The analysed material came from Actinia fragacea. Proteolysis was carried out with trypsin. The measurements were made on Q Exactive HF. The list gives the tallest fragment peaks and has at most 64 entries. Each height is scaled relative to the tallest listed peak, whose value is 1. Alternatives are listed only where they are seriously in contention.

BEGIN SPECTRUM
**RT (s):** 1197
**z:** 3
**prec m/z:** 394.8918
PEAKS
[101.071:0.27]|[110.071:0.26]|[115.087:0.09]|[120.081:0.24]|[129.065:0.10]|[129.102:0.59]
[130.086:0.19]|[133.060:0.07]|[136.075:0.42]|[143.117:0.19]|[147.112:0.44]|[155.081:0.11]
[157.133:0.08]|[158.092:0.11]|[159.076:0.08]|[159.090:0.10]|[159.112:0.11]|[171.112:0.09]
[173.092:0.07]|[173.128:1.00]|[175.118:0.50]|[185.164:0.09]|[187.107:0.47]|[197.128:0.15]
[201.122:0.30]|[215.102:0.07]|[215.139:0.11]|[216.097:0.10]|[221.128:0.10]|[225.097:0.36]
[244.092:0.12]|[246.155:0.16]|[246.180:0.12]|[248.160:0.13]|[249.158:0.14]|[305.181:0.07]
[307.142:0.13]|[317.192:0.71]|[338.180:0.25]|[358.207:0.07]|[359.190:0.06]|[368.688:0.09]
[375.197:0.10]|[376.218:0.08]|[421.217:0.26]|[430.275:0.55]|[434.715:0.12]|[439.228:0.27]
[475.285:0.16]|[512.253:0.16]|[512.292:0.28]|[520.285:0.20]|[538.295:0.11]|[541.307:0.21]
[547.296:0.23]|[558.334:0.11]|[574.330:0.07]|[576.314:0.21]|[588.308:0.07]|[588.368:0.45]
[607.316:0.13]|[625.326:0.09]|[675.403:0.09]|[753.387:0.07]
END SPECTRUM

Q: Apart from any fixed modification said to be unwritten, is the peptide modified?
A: No reportable modification.

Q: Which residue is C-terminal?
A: R, arginine.

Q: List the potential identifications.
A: SHLTVSQIAAR (firm, 99%)

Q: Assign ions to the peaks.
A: 101.07 -> imm(Q) | 110.07 -> imm(H) | 158.09 -> y1-NH3+ | 175.12 -> y1+ | 225.10 -> b2+ | 246.16 -> y2+ | 317.19 -> y3+ | 338.18 -> b3+ | 421.22 -> b4-H2O+ | 430.28 -> y4+ | 439.23 -> b4+ | 520.29 -> b5-H2O+ | 538.30 -> b5+ | 541.31 -> y5-NH3+ | 558.33 -> y5+ | 607.32 -> b6-H2O+ | 625.33 -> b6+ | 753.39 -> b7+